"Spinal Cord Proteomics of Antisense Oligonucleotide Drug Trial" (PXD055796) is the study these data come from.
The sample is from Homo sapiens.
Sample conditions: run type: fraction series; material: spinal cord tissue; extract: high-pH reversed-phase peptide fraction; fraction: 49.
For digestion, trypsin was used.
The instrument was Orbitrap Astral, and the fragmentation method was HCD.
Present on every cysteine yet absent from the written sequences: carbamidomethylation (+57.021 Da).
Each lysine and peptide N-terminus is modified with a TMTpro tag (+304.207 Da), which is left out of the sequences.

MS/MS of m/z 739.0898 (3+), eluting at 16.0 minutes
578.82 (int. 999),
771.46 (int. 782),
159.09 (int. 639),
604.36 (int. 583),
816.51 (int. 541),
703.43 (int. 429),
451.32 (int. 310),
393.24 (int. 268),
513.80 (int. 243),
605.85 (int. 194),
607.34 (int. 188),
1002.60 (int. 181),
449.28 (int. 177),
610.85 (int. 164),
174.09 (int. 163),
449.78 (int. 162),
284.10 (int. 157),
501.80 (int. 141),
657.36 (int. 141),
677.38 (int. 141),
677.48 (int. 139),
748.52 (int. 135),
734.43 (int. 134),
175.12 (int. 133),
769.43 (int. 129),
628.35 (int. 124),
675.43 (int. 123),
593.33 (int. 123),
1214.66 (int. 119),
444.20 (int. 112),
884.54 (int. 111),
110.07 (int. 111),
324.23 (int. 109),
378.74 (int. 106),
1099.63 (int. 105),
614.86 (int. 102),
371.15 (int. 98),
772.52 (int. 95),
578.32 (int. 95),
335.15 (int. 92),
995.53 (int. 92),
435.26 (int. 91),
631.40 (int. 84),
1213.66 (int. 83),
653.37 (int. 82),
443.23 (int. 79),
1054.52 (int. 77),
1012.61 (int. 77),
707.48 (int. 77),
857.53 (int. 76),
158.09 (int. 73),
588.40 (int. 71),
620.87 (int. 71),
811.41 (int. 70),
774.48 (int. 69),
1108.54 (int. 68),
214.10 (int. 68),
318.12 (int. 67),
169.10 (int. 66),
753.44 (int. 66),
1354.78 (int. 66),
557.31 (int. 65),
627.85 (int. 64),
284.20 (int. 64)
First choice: LADVLWNSQIPLLICR
ID confidence: confident
Next best: n/a
Modified residues: only the fixed ones | Chemical formula: C95[13C]7H168N24[15N]2O26S | Bonds covered: 10 of 15 | Organism: Homo sapiens | Neutral mass: 2214.248 Da
Annotation: 158.09 y1-NH3+, 159.09 imm. W, 175.12 y1+, 318.12 y2-NH3+, 324.23 internal-IPL, 335.15 y2+, 604.36 b3+, 607.34 y10++, 675.43 a4+, 703.43 b4+, 771.46 y6+, 816.51 b5+, 884.54 y7+, 1002.60 b6+, 1012.61 y8+, 1099.63 y9+, 1213.66 y10+, 1214.66 y10+ isotope